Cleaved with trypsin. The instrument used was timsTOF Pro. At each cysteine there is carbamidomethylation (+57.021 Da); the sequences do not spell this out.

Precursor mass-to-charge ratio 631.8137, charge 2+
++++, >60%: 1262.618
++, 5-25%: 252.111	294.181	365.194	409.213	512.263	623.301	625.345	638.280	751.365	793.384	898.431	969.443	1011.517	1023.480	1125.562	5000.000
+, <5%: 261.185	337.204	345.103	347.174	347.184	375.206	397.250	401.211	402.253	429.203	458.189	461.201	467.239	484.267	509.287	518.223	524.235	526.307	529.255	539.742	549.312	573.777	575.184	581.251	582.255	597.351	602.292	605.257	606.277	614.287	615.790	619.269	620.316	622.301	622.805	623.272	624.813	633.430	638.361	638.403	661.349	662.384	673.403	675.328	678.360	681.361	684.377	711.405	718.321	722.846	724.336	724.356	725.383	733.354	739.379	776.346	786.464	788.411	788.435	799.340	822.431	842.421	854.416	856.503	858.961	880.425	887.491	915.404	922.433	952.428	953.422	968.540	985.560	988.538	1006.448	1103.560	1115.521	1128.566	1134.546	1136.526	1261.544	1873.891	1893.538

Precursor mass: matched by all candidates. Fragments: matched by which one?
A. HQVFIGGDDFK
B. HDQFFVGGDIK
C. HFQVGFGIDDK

A (HQVFIGGDDFK).

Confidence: confident, 99%
Peak identities: 294.181 y2 | 409.213 y3 | 524.235 y4 | 581.251 y5 | 638.280 y6 | 751.365 y7 | 898.431 y8 | 1125.562 y10 | 365.194 b3 | 512.263 b4 | 625.345 b5 | 739.379 b7 | 854.416 b8 | 969.443 b9 | 733.354 y7-18 | 880.425 y8-18 | 347.184 b3-18 | 952.428 b9-17 | 337.204 a3 | 484.267 a4 | 597.351 a5 | 622.805 precursor-18^2+ | 623.301 precursor-17^2+ | 1262.618 precursor | 345.103 int(GGDD)